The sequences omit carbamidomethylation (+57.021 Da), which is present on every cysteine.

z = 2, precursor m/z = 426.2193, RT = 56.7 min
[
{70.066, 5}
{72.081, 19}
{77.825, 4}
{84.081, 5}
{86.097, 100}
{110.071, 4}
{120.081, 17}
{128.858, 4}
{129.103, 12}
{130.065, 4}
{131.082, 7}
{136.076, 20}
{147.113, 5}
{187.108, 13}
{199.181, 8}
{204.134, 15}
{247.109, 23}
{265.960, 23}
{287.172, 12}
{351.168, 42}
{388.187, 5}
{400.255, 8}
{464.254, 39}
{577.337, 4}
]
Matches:
1. [Gln->pyro-Glu]-QYLIM[Oxidation]GK: 99%
Mods: cyclisation to pyroglutamate on the N-terminus and oxidation on M5 | Chemical formula: C39H62N8O11S | Calculated monoisotopic mass: 850.4259 Da | Mass error: -2.1 ppm | From protein: Complement C5 (C5, P01031) | Position in protein: 1616-1622 | Taxon: Homo sapiens | Residues the ladder does not order: Q1-Y2
Annotated peaks:
84.081: Imm-K-NH3
86.097: Imm-L/I
129.103: y(1)-H2O
136.076: Imm-Y
147.113: y(1)
187.108: y(2)-NH3
204.134: y(2)
247.109: a(2)
287.172: y(3)-CH4SO
351.168: y(3)
388.187: b(3)
400.255: y(4)-CH4SO
464.254: y(4)
577.337: y(5)

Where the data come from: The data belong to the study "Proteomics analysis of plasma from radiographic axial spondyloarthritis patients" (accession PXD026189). The analysed material came from Homo sapiens. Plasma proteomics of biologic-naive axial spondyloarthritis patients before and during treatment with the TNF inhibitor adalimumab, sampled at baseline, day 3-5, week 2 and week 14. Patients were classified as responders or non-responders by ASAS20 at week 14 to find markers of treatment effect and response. Experimental condition: material: depleted plasma; treatment: adalimumab; clinical group: axial spondyloarthritis, responder. The protease here was trypsin. Instrument | Q Exactive HF.